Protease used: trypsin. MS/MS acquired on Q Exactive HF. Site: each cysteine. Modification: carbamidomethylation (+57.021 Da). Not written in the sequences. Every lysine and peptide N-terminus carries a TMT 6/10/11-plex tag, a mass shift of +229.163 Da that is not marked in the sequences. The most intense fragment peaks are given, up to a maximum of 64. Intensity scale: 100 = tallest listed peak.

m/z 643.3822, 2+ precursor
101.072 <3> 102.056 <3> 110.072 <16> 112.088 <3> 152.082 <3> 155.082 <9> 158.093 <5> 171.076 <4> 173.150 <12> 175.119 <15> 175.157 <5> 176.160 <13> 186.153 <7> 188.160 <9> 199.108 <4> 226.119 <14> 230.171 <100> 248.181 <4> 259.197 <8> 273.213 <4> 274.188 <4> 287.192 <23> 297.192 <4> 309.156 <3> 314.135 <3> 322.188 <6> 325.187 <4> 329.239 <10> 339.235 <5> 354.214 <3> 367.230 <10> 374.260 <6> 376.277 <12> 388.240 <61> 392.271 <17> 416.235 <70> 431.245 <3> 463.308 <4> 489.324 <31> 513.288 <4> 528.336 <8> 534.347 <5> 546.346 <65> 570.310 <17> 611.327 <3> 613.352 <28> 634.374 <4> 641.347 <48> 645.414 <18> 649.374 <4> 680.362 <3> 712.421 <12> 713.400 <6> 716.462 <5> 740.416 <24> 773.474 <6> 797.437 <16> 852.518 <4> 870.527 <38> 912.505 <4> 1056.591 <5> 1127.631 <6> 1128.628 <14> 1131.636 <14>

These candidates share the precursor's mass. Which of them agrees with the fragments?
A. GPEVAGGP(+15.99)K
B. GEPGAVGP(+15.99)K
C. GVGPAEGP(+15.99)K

Choice B, GEPGAVGP(+15.99)K.

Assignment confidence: fairly high, 90%
Explained peaks:
230.17 → whole tag
416.24 → b2
546.35 → y3
388.24 → a2
641.35 → b5
870.53 → y7
489.32 → y2
613.35 → a5
740.42 → b6
287.19 → b1
645.41 → y4
570.31 → b4
797.44 → b7
226.12 → internal PGA
376.28 → y1
712.42 → a6
155.08 → internal PG
528.34 → y3-H2O
259.20 → a1
773.47 → y6
325.19 → internal PGAV
513.29 → b3
171.08 → internal GP(+15.99)
634.37 → p-H2O++
102.06 → immonium E